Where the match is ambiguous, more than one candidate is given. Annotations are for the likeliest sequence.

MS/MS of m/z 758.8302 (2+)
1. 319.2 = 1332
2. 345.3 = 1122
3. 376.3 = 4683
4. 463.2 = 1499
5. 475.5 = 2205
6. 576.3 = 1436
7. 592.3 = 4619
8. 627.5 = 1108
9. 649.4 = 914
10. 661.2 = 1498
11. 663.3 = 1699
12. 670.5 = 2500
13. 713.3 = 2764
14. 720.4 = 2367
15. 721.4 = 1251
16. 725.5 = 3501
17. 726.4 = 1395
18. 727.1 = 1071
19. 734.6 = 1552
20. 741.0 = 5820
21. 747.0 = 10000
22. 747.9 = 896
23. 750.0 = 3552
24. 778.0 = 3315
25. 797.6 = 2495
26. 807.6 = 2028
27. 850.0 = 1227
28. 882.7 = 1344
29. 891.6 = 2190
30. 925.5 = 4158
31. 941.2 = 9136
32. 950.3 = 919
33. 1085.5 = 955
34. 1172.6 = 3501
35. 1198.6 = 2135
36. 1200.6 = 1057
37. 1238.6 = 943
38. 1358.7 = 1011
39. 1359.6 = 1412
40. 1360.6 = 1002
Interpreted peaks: 319.2 [y3]; 592.3 [y6]; 1085.5 [y10]; 1172.6 [y11]; 345.3 [b1]; 649.4 [b4]; 925.5 [b6]; 1198.6 [b9]; 750.0 [precursor-H2O(2+)]
Candidates:
1) (tmt)-DSGC(cam)FEGSESGR (very strong, 99%)
Elemental formula: C57[13C]4H94N17[15N]O25S | Monoisotopic mass: 1515.6463 Da | Precursor error: -0.3 ppm | Explained intensity: 23% | Backbone bonds with an ion: 5 of 11 | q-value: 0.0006 | Taxon: Homo sapiens | Residues the ladder does not order: G3-C4, F5-E6, G7-E9, S10-R12

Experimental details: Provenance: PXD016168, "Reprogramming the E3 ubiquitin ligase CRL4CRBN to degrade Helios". The material is from Homo sapiens. Sample details: run type: fraction series; strain: Jurkat; material: cells; health: T-cell acute lymphoblastic leukemia cell line; time: 4 hours; tmt channels: vehicle (DMSO) x3, ALV1 1 µM, ALV2 1 µM; fraction: 13. Cleaved with trypsin. Setup: Orbitrap Fusion Lumos, CID. Fragment masses are of low resolution, good to about 0.5 m/z.